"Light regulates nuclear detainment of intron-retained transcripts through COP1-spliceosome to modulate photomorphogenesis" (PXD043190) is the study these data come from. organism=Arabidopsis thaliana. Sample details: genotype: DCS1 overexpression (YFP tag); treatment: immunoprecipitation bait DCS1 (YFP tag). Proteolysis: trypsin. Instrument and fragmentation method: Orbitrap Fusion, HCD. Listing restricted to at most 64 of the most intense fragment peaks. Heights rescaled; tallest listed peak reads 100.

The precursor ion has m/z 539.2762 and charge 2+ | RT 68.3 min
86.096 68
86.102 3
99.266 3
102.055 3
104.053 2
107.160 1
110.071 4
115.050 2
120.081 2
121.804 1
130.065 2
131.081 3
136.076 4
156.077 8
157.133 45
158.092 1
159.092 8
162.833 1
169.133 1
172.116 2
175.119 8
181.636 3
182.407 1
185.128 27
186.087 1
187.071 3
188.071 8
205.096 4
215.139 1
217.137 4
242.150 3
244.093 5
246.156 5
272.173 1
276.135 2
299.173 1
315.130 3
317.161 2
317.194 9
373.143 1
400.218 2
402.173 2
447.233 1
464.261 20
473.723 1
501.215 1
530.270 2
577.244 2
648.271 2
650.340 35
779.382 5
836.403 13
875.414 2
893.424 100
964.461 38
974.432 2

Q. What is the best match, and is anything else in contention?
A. LAGGEWFAAR
Assignment confidence: very strong

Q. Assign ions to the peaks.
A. 893.424 = y8, 86.096 = L/I immonium, 157.133 = a2, 964.461 = y9, 650.340 = y5, 185.128 = b2, 464.261 = y4, 836.403 = y7, 317.194 = y3, 175.119 = y1, 159.092 = W immonium, 779.382 = y6, 244.093 = GGE internal, 246.156 = y2, 242.150 = b3, 315.130 = AGGE internal, 187.071 = GE internal, 102.055 = E immonium, 317.161 = y5-NH3^2+, 875.414 = y8-H2O, 120.081 = F immonium, 530.270 = precursor-H2O^2+, 115.050 = GG internal, 447.233 = y4-NH3, 158.092 = y1-NH3, 186.087 = AGG internal, 299.173 = b4

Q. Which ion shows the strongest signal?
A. At m/z 893.424 the ion is y8, which denotes the last 8 residues (GGEWFAAR), charge 1+.